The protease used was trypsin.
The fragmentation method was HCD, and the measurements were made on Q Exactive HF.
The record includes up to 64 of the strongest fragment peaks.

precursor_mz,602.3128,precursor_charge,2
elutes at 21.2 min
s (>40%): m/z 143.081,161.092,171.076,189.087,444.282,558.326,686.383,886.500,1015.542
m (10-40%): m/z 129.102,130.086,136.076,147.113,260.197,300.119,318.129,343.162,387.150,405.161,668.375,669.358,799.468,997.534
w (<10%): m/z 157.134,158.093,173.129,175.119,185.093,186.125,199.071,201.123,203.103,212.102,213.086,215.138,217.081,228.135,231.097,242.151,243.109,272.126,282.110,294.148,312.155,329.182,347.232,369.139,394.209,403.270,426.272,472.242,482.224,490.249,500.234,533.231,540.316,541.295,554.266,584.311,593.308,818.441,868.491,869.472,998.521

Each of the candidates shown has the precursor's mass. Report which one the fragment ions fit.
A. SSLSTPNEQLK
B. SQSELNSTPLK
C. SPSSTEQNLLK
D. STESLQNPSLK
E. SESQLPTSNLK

Option D: STESLQNPSLK. Matching b and y ions: 2 for A, 2 for B, 4 for C, 12 for D and 3 for E.

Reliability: 99%
Identified fragments:
| m/z | ion |
|---|---|
| 147.113 | y1 |
| 260.197 | y2 |
| 347.232 | y3 |
| 444.282 | y4 |
| 558.326 | y5 |
| 686.383 | y6 |
| 799.468 | y7 |
| 886.500 | y8 |
| 1015.542 | y9 |
| 189.087 | b2 |
| 318.129 | b3 |
| 405.161 | b4 |
| 129.102 | y1-H2O |
| 130.086 | y1-NH3 |
| 426.272 | y4-H2O |
| 540.316 | y5-H2O |
| 541.295 | y5-NH3 |
| 668.375 | y6-H2O |
| 669.358 | y6-NH3 |
| 868.491 | y8-H2O |
| 869.472 | y8-NH3 |
| 997.534 | y9-H2O |
| 998.521 | y9-NH3 |
| 171.076 | b2-H2O |
| 300.119 | b3-H2O |
| 387.150 | b4-H2O |
| 500.234 | b5-H2O |
| 161.092 | a2 |
| 593.308 | precursor-H2O++ |
| 173.129 | internal-SL-CO |
| 185.093 | internal-PS |
| 199.071 | internal-ES-H2O |
| 201.123 | internal-SL |
| 203.103 | internal-TE-CO |
| 212.102 | internal-NP |
| 213.086 | internal-TE-H2O |
| 217.081 | internal-ES |
| 231.097 | internal-TE |
| 242.151 | internal-LQ |
| 243.109 | internal-QN |
| 329.182 | internal-SLQ |